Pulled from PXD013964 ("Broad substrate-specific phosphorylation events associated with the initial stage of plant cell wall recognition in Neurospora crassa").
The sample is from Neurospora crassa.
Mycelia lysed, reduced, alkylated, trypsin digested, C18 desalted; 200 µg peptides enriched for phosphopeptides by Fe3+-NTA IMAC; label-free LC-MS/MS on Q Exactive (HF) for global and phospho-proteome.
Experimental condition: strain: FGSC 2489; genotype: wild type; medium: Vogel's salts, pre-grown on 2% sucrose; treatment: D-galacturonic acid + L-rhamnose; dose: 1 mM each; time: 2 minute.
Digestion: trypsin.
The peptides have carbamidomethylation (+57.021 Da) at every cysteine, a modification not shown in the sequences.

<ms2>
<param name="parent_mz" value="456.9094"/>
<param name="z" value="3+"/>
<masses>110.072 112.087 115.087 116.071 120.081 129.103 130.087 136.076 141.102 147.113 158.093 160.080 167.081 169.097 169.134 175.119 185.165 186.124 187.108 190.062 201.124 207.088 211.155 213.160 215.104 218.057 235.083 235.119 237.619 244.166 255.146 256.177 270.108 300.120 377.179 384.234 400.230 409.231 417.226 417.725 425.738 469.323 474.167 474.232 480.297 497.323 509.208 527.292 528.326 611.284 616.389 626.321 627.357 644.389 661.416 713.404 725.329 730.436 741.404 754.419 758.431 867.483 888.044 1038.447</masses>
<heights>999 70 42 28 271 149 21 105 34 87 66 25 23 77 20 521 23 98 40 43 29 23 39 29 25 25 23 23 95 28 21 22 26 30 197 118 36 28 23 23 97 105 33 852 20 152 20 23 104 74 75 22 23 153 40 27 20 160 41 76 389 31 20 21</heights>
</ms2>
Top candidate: RVQLFNHPSDR [firm, 99%]
Mods: none | Chemical formula: C59H93N21O17 | Calculated monoisotopic mass: 1367.7058 Da | Precursor mass error: +0.4 ppm | Backbone bonds with an ion: 8 of 10 | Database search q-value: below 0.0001 | Protein match: Glycogen [starch] synthase (gsy-1, O93869) | Residues: 452-462 | Organism: Neurospora crassa | Neutral mass: 1367.706 Da | Order not fixed by the main ion series: R1-V2, S9-D10
Labelled peaks: 110.072 (Imm-H), 474.232 (y4), 175.119 (y1), 758.431 (b6), 120.081 (b2-NH3^2+), 377.179 (y3), 730.436 (a6), 644.389 (b5), 497.323 (b4), 384.234 (b3), 469.323 (a4), 237.619 (y4^2+), 616.389 (a5), 611.284 (y5), 112.087 (Imm-R-NH3), 158.093 (y1-NH3), 741.404 (b6-NH3), 300.120 (internal PSD), 235.119 (internal HP), 627.357 (b5-NH3), 256.177 (b2), 480.297 (b4-NH3), 725.329 (y6)